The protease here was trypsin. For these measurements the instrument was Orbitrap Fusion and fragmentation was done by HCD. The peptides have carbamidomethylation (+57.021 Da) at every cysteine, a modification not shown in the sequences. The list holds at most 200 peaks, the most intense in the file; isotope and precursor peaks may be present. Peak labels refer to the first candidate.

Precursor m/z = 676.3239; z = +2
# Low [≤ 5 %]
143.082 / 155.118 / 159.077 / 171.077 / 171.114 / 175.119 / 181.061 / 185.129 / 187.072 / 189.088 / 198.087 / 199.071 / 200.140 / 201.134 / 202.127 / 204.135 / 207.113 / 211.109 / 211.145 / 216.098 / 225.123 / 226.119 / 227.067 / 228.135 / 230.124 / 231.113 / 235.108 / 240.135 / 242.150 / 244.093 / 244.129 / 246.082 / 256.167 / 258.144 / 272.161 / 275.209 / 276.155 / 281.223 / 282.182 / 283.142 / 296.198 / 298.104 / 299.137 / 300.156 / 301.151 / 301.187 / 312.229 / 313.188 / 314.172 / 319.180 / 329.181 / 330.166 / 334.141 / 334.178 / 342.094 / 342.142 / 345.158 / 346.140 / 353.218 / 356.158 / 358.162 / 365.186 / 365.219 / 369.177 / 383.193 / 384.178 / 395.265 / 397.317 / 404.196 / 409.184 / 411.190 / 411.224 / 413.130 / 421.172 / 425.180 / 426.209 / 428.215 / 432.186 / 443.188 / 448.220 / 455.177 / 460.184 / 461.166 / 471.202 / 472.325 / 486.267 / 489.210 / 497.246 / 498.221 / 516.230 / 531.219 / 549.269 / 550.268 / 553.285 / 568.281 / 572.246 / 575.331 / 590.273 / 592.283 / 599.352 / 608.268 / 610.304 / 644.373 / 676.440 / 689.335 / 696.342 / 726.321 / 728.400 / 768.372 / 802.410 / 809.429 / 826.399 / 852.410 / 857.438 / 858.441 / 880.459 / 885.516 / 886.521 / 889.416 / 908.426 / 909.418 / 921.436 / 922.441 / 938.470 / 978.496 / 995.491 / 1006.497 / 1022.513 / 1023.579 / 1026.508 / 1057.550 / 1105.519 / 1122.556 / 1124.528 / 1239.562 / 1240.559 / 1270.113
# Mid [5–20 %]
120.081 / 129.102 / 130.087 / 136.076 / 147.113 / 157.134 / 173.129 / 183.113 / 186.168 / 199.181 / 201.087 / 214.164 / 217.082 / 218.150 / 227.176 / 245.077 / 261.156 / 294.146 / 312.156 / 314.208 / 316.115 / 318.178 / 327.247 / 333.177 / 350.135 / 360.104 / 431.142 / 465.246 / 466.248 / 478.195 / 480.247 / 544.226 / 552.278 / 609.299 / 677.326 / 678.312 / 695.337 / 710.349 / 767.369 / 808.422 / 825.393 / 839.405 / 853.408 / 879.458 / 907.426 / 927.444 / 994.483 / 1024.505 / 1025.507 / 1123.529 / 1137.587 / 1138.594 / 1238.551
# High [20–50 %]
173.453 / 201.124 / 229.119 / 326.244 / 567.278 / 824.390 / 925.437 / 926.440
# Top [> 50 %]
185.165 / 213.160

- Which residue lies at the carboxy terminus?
  K = lysine.

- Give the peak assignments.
  120.081 immonium F, 129.102 y1-H2O, 130.087 y1-NH3, 147.113 y1, 200.140 y2-H2O, 201.124 a2, 202.127 a2 13C, 211.109 b2-H2O, 218.150 y2, 229.119 b2, 230.124 b2 13C, 298.104 internal EDA-H2O, 300.156 internal DAI, 313.188 internal AIQ, 316.115 internal EDA, 329.181 internal IQS, 330.166 a3, 333.177 y3, 334.141 internal FDA, 334.178 y3 13C, 342.094 internal DED-H2O, 350.135 internal SFD, 358.162 b3, 360.104 internal DED, 421.172 internal SFDA, 428.215 internal DAIQ, 431.142 internal DEDA, 455.177 b4-H2O, 478.195 internal QSFD, 480.247 y4, 516.230 a5, 544.226 b5, 549.269 y5-H2O, 567.278 y5, 568.281 y5 13C, 678.312 y6-NH3, 695.337 y6, 696.342 y6 13C, 808.422 y7, 809.429 y7 13C, 879.458 y8, 880.459 y8 13C, 994.483 y9, 995.491 y9 13C, 1105.519 y10-H2O, 1123.529 y10, 1124.528 y10 13C, 1238.551 y11, 1239.562 y11 13C, 1240.559 y11 13C2

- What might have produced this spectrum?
  IDEDAIQSFDAK, probability 0.99
Likely interfering peptide: VILVTGGTGSFGNK [z=2] - 213.160 b2, 261.156 y2, 318.178 y3, 326.244 b3, 465.246 y4, 552.278 y5, 609.299 y6, 710.349 y7, 767.369 y8, 824.390 y9, 925.437 y10, 1024.505 y11, 1137.587 y12